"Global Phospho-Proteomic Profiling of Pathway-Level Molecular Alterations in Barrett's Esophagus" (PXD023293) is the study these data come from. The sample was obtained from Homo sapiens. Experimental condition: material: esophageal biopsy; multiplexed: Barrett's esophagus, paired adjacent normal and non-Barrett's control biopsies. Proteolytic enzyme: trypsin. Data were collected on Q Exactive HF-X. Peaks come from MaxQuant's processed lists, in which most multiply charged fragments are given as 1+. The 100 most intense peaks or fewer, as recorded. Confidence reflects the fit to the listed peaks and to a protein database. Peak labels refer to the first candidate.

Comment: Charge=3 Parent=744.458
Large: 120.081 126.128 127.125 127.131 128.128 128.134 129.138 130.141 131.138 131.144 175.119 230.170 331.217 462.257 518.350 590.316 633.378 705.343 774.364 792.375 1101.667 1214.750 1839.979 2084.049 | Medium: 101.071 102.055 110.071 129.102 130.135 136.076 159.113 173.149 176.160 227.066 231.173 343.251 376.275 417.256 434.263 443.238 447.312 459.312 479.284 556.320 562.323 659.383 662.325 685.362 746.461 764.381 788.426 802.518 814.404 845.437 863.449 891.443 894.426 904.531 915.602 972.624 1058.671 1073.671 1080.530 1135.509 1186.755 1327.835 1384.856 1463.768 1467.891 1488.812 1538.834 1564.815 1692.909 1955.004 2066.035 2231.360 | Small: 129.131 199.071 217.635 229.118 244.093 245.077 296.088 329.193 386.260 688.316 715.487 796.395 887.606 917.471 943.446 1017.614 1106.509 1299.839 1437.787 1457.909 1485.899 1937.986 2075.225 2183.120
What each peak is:
mz,ion
101.071,imm. Q
102.055,imm. E
126.128,tag reporter
127.125,tag reporter
127.131,tag reporter
128.128,tag reporter
128.134,tag reporter
129.131,tag reporter
129.138,tag reporter
130.135,tag reporter
130.141,tag reporter
131.138,tag reporter
131.144,tag reporter
230.170,tag ion
231.173,tag ion 13C
376.275,y1
447.312,y2
518.350,y3
633.378,y4
715.487,b2
746.461,y5
802.518,b3
887.606,a4
904.531,y7
915.602,b4
972.624,b5
1017.614,y8
1073.671,a6
1101.667,b6
1186.755,a7
1214.750,b7
1299.839,a8
1327.835,b8
1384.856,b9
1457.909,a10
1467.891,b10-H2O
1485.899,b10
2231.360,parent
Peptide matches:
1) [TMT6plex]-K[TMT6plex]QSLGELIGTLN[Deamidated]AAK[TMT6plex] (confidence 0.99)
PTMs: a TMT 6/10/11-plex tag on the N-terminus, a TMT 6/10/11-plex tag on K1, deamidation on N12 and a TMT 6/10/11-plex tag on K15
Chemical formula: C91[13C]12H178N21[15N]3O29
Theoretical neutral mass: 2230.3505 Da
Explained intensity: 56%
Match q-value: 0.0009